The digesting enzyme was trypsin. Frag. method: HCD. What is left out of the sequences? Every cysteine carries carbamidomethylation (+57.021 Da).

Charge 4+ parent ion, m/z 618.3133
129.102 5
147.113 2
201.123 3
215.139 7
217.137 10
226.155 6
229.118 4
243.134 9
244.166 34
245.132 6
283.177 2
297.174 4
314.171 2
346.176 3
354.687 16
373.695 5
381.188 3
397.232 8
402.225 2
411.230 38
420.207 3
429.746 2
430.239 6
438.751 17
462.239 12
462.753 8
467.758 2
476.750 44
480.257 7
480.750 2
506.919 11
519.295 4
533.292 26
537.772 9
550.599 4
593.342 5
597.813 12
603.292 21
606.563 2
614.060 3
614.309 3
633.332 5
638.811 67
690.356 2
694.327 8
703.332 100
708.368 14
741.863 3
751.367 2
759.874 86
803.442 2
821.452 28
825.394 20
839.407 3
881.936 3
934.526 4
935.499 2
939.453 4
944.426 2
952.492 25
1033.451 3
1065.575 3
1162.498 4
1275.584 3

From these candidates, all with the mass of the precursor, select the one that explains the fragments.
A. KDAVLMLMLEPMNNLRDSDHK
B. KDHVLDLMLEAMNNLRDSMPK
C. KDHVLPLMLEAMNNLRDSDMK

Candidate B, KDHVLDLMLEAMNNLRDSMPK.

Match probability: 0.99
Fragment matches:
mz,ion
703.332,y12^2
759.874,y13^2
638.811,y11^2
476.750,b8^2
411.230,b7^2
244.166,y2
821.452,b7
533.292,b9^2
952.492,b8
603.292,y10^2
825.394,y14^2
354.687,b6^2
708.368,b6
597.813,b10^2
462.239,y4
506.919,y13^3
217.137,LM-CO internal
243.134,LE internal
537.772,y9^2
694.327,y12-H2O^2
480.257,b4
215.139,LE-CO internal
245.132,LM internal
226.155,y2-H2O
129.102,y1-H2O
593.342,b5
633.332,b11^2
229.118,LD internal
550.599,y14^3
939.453,y16^2
297.174,b5^2
381.188,b3
614.309,prec-NH3^4 isotope
881.936,y15^2
1065.575,b9
201.123,LD-CO internal
346.176,b6-NH3^2
614.060,prec-NH3^4
803.442,b7-H2O
690.356,b6-H2O
314.171,LEA internal
147.113,y1
751.367,y13-NH3^2
480.750,y8^2
402.225,b7-H2O^2